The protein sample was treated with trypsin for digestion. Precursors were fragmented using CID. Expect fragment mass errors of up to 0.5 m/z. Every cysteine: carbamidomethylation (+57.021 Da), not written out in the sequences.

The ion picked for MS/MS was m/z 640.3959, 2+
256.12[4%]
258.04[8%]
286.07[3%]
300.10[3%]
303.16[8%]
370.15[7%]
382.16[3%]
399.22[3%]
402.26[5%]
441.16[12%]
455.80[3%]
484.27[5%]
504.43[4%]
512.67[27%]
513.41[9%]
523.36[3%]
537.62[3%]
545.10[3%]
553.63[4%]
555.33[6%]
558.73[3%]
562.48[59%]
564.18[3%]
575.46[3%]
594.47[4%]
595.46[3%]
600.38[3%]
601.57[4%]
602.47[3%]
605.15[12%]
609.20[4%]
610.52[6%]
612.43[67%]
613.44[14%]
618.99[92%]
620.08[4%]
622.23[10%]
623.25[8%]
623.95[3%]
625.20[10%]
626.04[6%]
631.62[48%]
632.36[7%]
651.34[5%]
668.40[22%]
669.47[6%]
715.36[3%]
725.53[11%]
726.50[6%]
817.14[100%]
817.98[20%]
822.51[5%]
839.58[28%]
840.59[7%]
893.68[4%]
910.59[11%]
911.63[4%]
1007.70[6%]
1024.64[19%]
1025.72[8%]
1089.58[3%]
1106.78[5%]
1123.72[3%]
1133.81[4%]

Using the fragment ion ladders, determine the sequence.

At charge 2+, a precursor m/z of 640.3959 gives a neutral mass of 1278.777 Da.

y ladder from the C-terminus, baseline water + proton = 19.018:
y2 303.16: +284.14 = a gap consistent with F + H, or H + M(+15.99), or K/Q + R
y3 402.26: +99.10 = V
y5 612.43: +210.17 = a gap consistent with L/I + P
y6 725.53: +113.10 = L/I
y7 839.58: +114.05 = N
y8 910.59: +71.01 = A
y9 1024.64: +114.05 = N
y10 1123.72: +99.08 = V
Difference between MH+ and the last y ion: 156.06 = a gap consistent with R, or G + V

The b series goes from the N-terminus, and its starting value is a proton (1.007):
b2 256.12: +255.11 = a gap consistent with R + V
b3 370.15: +114.03 = N
b4 441.16: +71.01 = A
b5 555.33: +114.17 = N
b6 668.40: +113.07 = L/I
b(n) 1133.81: +465.41 = a gap of unknown composition
MH+ minus water minus the last b ion: 127.96 = K/Q

From b 1133.81, y 303.16 and the neutral mass: 156.18 = R

That gives {156.06}VNANL{210.17}VR(K/Q); these steps do not settle the rest. Each L may be isoleucine.

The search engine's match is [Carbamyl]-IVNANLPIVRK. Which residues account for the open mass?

156.06 = [Carbamyl]-I (calculated 156.090)
210.17 = PI (calculated 210.137)
Total: 1278.777 Da calculated, 1278.777 Da from the precursor.

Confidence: 90%
Marked peaks:
256.12: b2
303.16: y2
370.15: b3
402.26: y3
441.16: b4
455.80: y8²⁺
512.67: y9²⁺
555.33: b5
562.48: y10²⁺
612.43: y5
613.44: y5+i
631.62: precursor-H2O²⁺
651.34: b6-NH3
668.40: b6
669.47: b6+i
725.53: y6
726.50: y6+i
822.51: y7-NH3
839.58: y7
840.59: y7+i
910.59: y8
911.63: y8+i
1007.70: y9-NH3
1024.64: y9
1025.72: y9+i
1106.78: y10-NH3
1123.72: y10
1133.81: b10